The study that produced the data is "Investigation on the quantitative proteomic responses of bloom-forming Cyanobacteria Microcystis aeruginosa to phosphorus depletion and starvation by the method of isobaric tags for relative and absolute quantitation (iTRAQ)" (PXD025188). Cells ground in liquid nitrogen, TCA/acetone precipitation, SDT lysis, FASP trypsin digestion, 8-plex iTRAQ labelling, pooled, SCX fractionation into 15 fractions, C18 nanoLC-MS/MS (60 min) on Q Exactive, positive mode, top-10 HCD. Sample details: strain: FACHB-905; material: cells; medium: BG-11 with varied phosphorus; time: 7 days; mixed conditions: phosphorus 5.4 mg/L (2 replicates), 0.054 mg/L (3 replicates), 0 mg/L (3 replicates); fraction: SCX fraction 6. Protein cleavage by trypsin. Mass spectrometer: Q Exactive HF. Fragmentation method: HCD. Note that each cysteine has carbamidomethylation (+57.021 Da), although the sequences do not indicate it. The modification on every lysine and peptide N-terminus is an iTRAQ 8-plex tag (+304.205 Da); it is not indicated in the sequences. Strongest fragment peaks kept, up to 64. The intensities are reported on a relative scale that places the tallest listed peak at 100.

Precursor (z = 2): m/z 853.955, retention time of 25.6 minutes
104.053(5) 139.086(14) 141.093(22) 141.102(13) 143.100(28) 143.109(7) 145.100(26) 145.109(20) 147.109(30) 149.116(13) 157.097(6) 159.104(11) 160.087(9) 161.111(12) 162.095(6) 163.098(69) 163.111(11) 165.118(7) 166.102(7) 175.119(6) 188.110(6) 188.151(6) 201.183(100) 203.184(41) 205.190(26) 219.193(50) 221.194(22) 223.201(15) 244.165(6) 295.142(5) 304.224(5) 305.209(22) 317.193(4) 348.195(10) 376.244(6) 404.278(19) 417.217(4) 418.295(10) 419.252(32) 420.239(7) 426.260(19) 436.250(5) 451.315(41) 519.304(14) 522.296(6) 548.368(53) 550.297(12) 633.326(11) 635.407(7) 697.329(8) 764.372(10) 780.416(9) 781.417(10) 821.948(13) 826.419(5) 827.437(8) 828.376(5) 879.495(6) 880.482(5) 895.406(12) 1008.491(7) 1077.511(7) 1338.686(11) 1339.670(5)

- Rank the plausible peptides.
  NMM(ox)MMLSPK (85%) / none of these (15%)

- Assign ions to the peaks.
  104.053 [imm. M]; 305.209 [cleaved tag]; 419.252 [b1]; 451.315 [y1]; 522.296 [a2]; 548.368 [y2]; 550.297 [b2]; 635.407 [y3]; 697.329 [b3]; 764.372 [b4-CH4SO]; 821.948 [p-CH4SO++]; 828.376 [b4]; 895.406 [b5-CH4SO]; 1008.491 [b6-CH4SO]

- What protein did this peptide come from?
  Translation initiation factor IF-3 (infC, B0JKQ1), residues 167 to 175.

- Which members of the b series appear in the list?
  b1, b2, b3 and b4.